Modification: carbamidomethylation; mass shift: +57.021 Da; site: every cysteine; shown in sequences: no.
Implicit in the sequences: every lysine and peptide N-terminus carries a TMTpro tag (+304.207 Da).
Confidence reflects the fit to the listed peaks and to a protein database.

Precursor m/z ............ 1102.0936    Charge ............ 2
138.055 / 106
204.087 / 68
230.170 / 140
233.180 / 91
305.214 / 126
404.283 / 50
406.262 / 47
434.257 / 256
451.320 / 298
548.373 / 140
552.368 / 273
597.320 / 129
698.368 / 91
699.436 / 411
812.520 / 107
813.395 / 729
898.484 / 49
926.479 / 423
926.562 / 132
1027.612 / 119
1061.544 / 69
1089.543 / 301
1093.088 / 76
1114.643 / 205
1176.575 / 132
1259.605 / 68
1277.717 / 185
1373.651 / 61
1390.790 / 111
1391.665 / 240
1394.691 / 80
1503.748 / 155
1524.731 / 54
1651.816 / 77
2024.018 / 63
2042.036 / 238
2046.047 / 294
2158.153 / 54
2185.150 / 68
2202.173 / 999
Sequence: EYTDIYSTNIFTK [0.99]
PTMs: only the fixed ones; Formula: C89[13C]14H157N17[15N]4O31; Calculated mass: 2202.1705 Da; Intensity explained: 64%; Bonds covered: 12 of 12; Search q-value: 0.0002; Protein match: Arylsulfatase B (Arsb, P50430); Organism: Rattus norvegicus; Precursor neutral mass: 2202.173 Da
Identified fragments: 305.214 intact tag, 406.262 a1, 434.257 b1, 451.320 y1, 552.368 y2, 597.320 b2, 698.368 b3, 699.436 y3, 812.520 y4, 813.395 b4, 898.484 a5, 926.479 b5, 926.562 y5, 1027.612 y6, 1061.544 a6, 1089.543 b6, 1093.088 parent-H2O^2+, 1114.643 y7, 1176.575 b7, 1259.605 b8-H2O, 1277.717 y8, 1373.651 b9-H2O, 1390.790 y9, 1391.665 b9, 1651.816 b11

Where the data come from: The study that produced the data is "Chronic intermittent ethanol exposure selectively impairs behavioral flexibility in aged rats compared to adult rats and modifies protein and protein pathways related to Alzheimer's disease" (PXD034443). Taxonomy: Rattus norvegicus. Recorded for this sample: material: hippocampus; time: aged (70 weeks old at start); tmt mix: ethanol gavage and water gavage rats; fraction: 6. Digestion was done with trypsin. Mass spectrometer: Q Exactive HF.